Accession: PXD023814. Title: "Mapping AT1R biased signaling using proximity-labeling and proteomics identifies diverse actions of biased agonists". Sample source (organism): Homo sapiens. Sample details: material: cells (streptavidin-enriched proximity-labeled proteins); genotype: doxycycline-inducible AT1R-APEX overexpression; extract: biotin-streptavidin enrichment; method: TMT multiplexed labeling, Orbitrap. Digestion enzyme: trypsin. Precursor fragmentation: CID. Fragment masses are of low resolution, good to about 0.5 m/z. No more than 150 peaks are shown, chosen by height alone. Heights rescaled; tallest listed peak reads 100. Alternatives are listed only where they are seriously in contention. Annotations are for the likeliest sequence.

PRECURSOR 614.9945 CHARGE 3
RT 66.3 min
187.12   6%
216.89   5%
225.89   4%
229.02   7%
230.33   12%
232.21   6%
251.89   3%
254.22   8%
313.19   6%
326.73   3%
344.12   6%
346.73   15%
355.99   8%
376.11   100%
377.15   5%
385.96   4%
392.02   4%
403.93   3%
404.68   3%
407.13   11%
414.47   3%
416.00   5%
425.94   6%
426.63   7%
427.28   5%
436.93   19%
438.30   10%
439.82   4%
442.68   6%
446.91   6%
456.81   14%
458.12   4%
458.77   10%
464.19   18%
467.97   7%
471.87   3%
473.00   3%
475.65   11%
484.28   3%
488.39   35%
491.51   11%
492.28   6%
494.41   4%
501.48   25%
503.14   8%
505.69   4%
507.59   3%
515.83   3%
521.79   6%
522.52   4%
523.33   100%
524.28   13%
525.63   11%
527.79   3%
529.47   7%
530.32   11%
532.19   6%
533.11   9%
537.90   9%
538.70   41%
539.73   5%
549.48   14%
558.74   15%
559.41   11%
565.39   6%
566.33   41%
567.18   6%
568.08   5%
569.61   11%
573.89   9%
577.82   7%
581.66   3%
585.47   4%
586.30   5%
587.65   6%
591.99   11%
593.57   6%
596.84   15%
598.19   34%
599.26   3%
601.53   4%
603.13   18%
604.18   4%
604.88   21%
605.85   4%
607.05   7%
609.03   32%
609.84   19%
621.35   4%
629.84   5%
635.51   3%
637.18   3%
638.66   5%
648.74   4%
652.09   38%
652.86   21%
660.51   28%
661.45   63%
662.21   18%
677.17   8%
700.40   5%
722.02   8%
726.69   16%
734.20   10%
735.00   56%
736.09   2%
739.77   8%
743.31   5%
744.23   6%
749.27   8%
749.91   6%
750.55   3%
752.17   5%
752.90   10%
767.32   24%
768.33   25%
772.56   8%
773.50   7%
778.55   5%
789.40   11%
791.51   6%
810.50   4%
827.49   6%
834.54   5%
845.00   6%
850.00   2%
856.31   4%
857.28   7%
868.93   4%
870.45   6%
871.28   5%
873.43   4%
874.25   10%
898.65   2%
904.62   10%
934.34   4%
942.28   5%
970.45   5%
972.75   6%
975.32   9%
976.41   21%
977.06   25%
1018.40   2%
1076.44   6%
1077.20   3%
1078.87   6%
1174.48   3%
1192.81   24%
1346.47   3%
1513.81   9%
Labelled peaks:
376.11 → y1 +K(+229.16)
523.33 → y2 +F
767.32 → y4 +DE
527.79 → y6^2 +WT
789.40 → b5
975.32 → b6 +W
488.39 → b6^2
1076.44 → b7 +T
538.70 → b7^2
734.20 → b10^2 +DEF
749.27 → y4-H2O
652.09 → y3 or b9-H2O^2
609.03 → prec-H2O^3
377.15 → y1+i
524.28 → y2+i
Suggested sequence: (+229.16)-ALM(+15.99)VEWTDEFK(+229.16) (prob. 99%)
Mass error: -1.2 ppm; Explained intensity: 27%; Bond coverage: 5 of 10; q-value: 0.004; From protein: Signal transducing adapter molecule 1 (STAM, Q92783); Protein positions: 110-120; Neutral mass: 1841.962 Da